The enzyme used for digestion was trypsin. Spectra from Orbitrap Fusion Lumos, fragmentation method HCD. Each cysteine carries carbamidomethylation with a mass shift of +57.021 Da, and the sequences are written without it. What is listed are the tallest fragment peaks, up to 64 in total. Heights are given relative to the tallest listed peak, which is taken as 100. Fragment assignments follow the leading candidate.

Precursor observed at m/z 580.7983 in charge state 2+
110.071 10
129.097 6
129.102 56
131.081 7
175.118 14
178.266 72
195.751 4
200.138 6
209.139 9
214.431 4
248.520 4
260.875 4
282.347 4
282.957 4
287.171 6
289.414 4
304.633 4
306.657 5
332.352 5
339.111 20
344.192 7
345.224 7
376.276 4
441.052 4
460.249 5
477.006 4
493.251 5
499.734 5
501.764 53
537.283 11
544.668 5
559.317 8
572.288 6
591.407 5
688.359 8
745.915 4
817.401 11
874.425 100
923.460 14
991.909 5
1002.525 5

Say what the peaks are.
y1+ +R (175.12), y3+ +VA (345.22), y4+ +D (460.25), y5+ +V (559.32), y6+ +E (688.36), y7+ +E (817.40), y8+ +G (874.43), y9+ +K (1002.53), y9++ (501.76), y10++ +A (537.28), b3+ +SAK (287.17), b4+ +G (344.19), y9-NH3++ (493.25), a2+ (131.08), p-NH3++ (572.29), internal AK (200.14)

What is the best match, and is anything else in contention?
SAKGEEVDVAR (near certain)

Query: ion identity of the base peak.
mz=874.425; ion=y8+; description=the last 8 residues (GEEVDVAR), charge 1+

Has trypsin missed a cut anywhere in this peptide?
The enzyme failed to cut after K3, giving a count of 1.

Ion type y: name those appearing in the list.
y1, y3, y4, y5, y6, y7, y8, y9 and y10.